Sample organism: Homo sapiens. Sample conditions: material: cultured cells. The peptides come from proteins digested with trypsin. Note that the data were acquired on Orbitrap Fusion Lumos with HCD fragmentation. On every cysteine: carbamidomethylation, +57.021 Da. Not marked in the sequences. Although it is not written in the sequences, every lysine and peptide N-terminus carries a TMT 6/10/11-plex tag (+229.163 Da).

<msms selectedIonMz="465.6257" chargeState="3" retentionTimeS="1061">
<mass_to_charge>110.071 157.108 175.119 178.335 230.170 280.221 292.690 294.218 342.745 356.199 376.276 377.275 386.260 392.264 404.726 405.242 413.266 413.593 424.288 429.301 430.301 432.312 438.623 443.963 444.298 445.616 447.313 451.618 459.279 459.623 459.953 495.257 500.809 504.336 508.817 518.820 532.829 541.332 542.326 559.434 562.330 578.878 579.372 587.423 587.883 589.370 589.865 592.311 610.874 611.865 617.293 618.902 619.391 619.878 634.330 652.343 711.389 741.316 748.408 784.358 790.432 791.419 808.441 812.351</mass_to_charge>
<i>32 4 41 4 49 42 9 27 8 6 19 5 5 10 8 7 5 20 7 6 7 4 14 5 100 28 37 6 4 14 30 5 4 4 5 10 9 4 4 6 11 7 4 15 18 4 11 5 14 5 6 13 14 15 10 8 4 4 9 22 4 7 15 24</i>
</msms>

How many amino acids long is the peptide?
A total of 8 residues.

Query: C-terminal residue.
Residue: arginine (R).

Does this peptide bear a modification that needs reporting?
Modifications to report: none.

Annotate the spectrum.
- y1 +R, 175.119
- y6, 711.389
- y6++, 356.199
- y7 +P, 808.441
- y7++, 404.726
- b1 +K, 587.423
- b1++, 294.218
- b2++ +P, 342.745
- b6++, 532.829
- b7++ +R, 610.874
- y1-H2O, 157.108
- y7-H2O, 790.432
- y7-NH3, 791.419
- a1, 559.434
- precursor-H2O+++, 459.623
- precursor-NH3+++, 459.953
- PPPGER internal, 634.330
- intact tag, 230.170

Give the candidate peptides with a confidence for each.
KPPPGERR (high, 95%)

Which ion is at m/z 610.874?
At m/z 610.874 the ion is b7++, which denotes the first 7 residues (KPPPGER), charge 2+.

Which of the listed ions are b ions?
b1, b2, b6 and b7.

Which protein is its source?
Serine/arginine repetitive matrix protein 2 (SRRM2, Q9UQ35), residues 2667 to 2674.

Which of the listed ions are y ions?
y1, y6 and y7.